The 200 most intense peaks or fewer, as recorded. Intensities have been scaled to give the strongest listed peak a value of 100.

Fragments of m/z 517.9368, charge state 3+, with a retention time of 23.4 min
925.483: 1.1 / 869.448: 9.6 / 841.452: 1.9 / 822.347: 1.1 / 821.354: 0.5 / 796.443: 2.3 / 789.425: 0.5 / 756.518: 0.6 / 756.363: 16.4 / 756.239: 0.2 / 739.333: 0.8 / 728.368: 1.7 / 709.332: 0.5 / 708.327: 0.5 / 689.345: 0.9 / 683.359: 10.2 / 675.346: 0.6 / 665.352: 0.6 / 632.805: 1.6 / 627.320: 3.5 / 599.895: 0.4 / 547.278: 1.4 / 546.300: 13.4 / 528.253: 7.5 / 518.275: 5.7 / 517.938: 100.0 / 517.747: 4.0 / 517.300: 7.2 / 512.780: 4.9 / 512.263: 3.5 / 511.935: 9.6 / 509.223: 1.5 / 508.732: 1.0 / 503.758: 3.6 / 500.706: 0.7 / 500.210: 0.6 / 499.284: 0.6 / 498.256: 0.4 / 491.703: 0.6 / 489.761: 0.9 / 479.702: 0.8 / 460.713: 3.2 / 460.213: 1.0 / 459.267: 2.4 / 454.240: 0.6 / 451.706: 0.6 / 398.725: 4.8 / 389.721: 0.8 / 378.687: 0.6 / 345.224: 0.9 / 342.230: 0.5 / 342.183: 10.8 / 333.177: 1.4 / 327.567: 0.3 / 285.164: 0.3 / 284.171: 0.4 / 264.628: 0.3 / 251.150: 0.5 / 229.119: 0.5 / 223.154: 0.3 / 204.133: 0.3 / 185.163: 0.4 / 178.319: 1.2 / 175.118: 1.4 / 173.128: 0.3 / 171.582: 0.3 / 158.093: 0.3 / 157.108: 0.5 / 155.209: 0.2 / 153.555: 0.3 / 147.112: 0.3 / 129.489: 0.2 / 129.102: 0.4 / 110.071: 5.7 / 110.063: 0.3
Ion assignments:
m/z 175.118: y1
m/z 345.224: y3
m/z 459.267: y4
m/z 546.300: y5
m/z 683.359: y6
m/z 342.183: y6^2
m/z 796.443: y7
m/z 398.725: y7^2
m/z 925.483: y8
m/z 512.780: y9^2
m/z 285.164: b2
m/z 528.253: b5
m/z 264.628: b5^2
m/z 627.320: b6
m/z 756.363: b7
m/z 378.687: b7^2
m/z 869.448: b8
m/z 503.758: b9^2
m/z 547.278: b10^2
m/z 632.805: b12^2
m/z 689.345: b13^2
m/z 157.108: y1-H2O
m/z 158.093: y1-NH3
m/z 665.352: y6-H2O
m/z 333.177: y6-H2O^2
m/z 389.721: y7-H2O^2
m/z 454.240: y8-H2O^2
m/z 739.333: b7-NH3
m/z 728.368: a7
m/z 841.452: a8
m/z 511.935: prec-H2O^3
m/z 517.938: prec^3
m/z 223.154: int IH-CO
m/z 229.119: int VE
m/z 251.150: int IH
m/z 110.071: immonium H
m/z 518.275: prec^3+i
Best candidate: RQAGDVEIHSNGIR
ID confidence: 99%
Modifications: none
Elemental formula: C63H106N24O22
Calculated monoisotopic mass: 1550.7914 Da
Precursor error: -1.8 ppm
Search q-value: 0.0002
Measured neutral mass: 1550.789 Da

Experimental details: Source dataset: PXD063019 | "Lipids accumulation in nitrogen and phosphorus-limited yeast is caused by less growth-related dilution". The study covers Yarrowia lipolytica and Rhodotorula toruloides. Proteins were digested with trypsin. Fragmentation by HCD.